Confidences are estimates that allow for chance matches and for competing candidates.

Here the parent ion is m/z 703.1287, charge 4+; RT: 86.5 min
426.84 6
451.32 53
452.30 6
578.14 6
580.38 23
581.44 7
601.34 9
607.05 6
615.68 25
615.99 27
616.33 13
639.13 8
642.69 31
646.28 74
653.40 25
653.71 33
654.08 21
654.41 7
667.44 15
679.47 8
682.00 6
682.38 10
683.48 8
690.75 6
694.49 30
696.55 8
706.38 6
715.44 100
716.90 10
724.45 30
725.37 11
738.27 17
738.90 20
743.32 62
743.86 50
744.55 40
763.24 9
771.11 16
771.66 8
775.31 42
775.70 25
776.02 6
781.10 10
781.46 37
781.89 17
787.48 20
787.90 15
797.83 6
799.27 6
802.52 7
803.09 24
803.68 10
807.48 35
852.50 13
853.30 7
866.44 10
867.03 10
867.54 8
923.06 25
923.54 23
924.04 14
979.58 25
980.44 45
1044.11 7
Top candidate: [+304.2071]-LQSGTHC[+57.0215]LWTDQLLQGSEK[+304.2071] (prob. 99%)
Mods: a TMTpro tag on the N-terminus, carbamidomethylation on C7 and a TMTpro tag on K19; Calculated monoisotopic mass: 2808.4726 Da; Mass error: +4.7 ppm; Share of listed intensity explained: 22%; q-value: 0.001; Protein match: Metalloproteinase inhibitor 1 (TIMP1, Q95KL9); Residues: 162-180; Measured neutral mass: 2808.486 Da; Stretches of unproven order: L1-L8, T10-D11
Assignments: 426.84: y(5)++; 451.32: y(1); 452.30: y(1) 13C; 580.38: y(2); 581.44: y(2) 13C; 601.34: b(8)++; 616.33: b(3)-NH3; 667.44: y(3); 694.49: b(9)++; 706.38: y(4)-H2O; 724.45: y(4); 725.37: y(4) 13C; 802.52: b(11)++; 852.50: y(5); 866.44: b(12)++; 923.06: b(13)++; 979.58: b(14)++

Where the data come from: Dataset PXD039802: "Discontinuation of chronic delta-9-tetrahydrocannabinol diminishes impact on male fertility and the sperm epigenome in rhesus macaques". Species of origin: Macaca mulatta. Sample details: run type: fraction series; material: seminal fluid; mixed conditions: pre-THC, moderate THC, heavy THC and post-discontinuation samples plus pooled reference. Protein cleavage by trypsin. Measurements were performed with Orbitrap Fusion as the instrument. Fragments were measured at unit resolution, so match them within 0.5 m/z.